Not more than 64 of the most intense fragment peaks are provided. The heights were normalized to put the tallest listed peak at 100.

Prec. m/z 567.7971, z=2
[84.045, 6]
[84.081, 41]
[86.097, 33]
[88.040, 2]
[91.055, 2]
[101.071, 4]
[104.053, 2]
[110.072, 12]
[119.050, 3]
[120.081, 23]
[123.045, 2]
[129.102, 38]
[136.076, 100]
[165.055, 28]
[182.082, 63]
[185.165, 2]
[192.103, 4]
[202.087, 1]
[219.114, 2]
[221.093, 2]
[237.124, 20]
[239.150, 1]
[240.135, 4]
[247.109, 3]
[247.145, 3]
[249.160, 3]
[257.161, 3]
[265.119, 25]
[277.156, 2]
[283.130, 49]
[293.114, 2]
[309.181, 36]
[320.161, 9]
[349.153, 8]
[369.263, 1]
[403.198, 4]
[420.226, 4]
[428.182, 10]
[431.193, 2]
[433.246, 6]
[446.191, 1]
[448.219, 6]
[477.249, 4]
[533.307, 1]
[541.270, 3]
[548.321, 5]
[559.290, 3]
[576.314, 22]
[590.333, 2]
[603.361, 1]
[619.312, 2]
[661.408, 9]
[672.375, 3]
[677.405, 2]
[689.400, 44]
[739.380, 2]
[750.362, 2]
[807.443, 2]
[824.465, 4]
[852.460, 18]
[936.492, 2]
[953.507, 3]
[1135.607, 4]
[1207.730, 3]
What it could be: {"SFKNIVYTY": "confident, 99%"}
Chemical formula: C55H79N11O15
Intensity explained: 61%
Observed mass: 1133.580 Da
Stretches of unproven order: S1-N4
Marked peaks: Imm-K-17 at 84.081 | Imm-L/I at 86.097 | Imm-F at 120.081 | Imm-Y at 136.076 | y1 at 182.082 | y2-18 at 265.119 | y2 at 283.130 | y3-18 at 428.182 | y3 at 446.191 | b4 at 477.249 | parent-17^2 at 559.290 | b5 at 590.333 | a6 at 661.408 | b6-17 at 672.375 | b6 at 689.400 | a7 at 824.465 | b7 at 852.460 | b8-17 at 936.492 | b8 at 953.507

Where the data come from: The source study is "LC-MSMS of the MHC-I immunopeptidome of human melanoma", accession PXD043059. Species: Homo sapiens. These are peptides measured without any protease digest. The peptides were measured on orbitrap.